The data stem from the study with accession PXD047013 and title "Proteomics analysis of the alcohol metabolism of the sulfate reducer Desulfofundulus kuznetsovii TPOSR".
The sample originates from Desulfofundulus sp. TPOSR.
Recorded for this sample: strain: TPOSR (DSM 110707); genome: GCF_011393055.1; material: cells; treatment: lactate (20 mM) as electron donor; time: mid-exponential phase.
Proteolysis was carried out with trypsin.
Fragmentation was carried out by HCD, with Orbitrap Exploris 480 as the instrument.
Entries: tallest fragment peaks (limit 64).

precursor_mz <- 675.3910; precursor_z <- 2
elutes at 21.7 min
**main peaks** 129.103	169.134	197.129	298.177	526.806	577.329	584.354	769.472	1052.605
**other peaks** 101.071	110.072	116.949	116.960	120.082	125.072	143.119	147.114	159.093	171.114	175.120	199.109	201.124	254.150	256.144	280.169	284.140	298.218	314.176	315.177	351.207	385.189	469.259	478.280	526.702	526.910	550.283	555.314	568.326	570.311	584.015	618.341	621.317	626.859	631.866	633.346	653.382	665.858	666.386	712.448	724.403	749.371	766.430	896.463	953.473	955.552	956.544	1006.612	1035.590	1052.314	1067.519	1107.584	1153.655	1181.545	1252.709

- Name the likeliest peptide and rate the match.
  PVTPWGKPALGAR - 99%

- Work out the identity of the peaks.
  y1: 175.12
y6: 584.35
y7: 712.45
y8: 769.47
y9: 955.55
y9²⁺: 478.28
y10: 1052.61
y10²⁺: 526.81
y11: 1153.66
y11²⁺: 577.33
y12²⁺: 626.86
b2: 197.13
b3: 298.18
b7: 766.43
y11-H2O²⁺: 568.33
b3-H2O: 280.17
a2: 169.13
prec-H2O²⁺: 666.39
int. LG-CO: 143.12
int. LG: 171.11
int. TP: 199.11
int. VT: 201.12
int. PW-CO: 256.14
int. PW: 284.14
int. TPW: 385.19
int. PWGK: 469.26
Imm-W: 159.09